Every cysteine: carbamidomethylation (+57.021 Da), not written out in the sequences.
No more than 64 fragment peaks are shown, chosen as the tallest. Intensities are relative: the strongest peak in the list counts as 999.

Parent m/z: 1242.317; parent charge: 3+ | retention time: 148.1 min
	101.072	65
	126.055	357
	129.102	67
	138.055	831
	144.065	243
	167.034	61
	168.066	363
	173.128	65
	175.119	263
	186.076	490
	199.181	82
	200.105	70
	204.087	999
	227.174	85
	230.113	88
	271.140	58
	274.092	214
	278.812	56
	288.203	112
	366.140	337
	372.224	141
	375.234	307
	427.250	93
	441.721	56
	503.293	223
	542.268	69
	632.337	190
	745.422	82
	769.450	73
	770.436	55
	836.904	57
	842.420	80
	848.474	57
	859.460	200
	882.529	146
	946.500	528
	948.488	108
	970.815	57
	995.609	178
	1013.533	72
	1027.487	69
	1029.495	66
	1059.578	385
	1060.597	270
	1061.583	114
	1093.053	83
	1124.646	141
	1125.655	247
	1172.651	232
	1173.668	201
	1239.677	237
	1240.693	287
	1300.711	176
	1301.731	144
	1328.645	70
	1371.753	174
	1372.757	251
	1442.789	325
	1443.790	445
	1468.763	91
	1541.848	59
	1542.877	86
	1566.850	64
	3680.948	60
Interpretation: LIEAVDKLLEDPMETETQQVAAQLLSNLEQSLR (very strong, 99%)
Modified residues: none; Theoretical neutral mass: 3723.9241 Da; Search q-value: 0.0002; From protein: Adhesion G protein-coupled receptor E5 (Adgre5, E9QJS7); Residues: 305-337; Taxon: Mus musculus; Neutral mass: 3723.929 Da; Residues whose order the peaks leave open: E3-A4, V5-K7, P12-Q19
Interpreted peaks:
175.119: y1
288.203: y2
375.234: y3
503.293: y4
632.337: y5
745.422: y6
859.460: y7
946.500: y8
1059.578: y9
1172.651: y10
1300.711: y11
1371.753: y12
1442.789: y13
1541.848: y14
227.174: b2
427.250: b4
769.450: b7
882.529: b8
995.609: b9
1124.646: b10
1239.677: b11
842.420: y7-NH3
199.181: a2
271.140: internal AAQ
101.072: imm Q
1372.757: y12 13C
1443.790: y13 13C

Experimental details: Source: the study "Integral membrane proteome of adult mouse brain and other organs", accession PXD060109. Sample source (organism): Mus musculus. The proteins had been digested by trypsin.